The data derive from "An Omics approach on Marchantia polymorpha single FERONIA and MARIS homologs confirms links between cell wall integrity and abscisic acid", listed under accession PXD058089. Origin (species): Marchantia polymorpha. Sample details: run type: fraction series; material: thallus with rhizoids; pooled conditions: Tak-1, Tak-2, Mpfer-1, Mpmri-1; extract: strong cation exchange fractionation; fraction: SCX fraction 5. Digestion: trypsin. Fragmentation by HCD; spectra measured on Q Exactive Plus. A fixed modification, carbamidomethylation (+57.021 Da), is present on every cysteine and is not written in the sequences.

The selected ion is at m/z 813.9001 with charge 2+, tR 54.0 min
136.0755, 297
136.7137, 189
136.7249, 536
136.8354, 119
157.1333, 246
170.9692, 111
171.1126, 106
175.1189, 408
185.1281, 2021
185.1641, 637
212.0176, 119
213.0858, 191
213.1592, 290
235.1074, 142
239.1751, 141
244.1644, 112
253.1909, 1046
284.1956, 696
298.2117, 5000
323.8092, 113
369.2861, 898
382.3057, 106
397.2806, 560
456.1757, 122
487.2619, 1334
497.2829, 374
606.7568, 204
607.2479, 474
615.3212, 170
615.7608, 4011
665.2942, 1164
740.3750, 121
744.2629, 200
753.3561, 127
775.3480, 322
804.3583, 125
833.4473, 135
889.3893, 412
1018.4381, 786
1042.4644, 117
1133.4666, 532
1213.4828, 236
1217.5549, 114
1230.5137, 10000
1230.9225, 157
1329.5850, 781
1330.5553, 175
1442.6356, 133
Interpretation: LAIVPDENCQPSQR
Conf.: high, 99%
Modifications: only the fixed ones
Molecular formula: C67H111N21O24S
Calculated mass: 1625.7832 Da
Mass error: +1.5 ppm
Matched intensity: 87%
Backbone bonds with an ion: 10 of 13
Observed mass: 1625.786 Da
Order not shown by the fragments: L1-A2, P11-Q13
Peaks accounted for: 157.1333 a2, 175.1189 y1, 185.1281 b2, 185.1641 internal IV-CO, 213.0858 internal PD, 213.1592 internal IV, 284.1956 internal AIV, 298.2117 b3, 369.2861 a4, 397.2806 b4, 487.2619 y4, 606.7568 y10-H2O^2+, 607.2479 y10-NH3^2+, 615.3212 y5, 615.7608 y10^2+, 665.2942 y11^2+, 744.2629 internal PDENCQ, 775.3480 y6, 889.3893 y7, 1018.4381 y8, 1133.4666 y9, 1213.4828 y10-NH3, 1230.5137 y10, 1329.5850 y11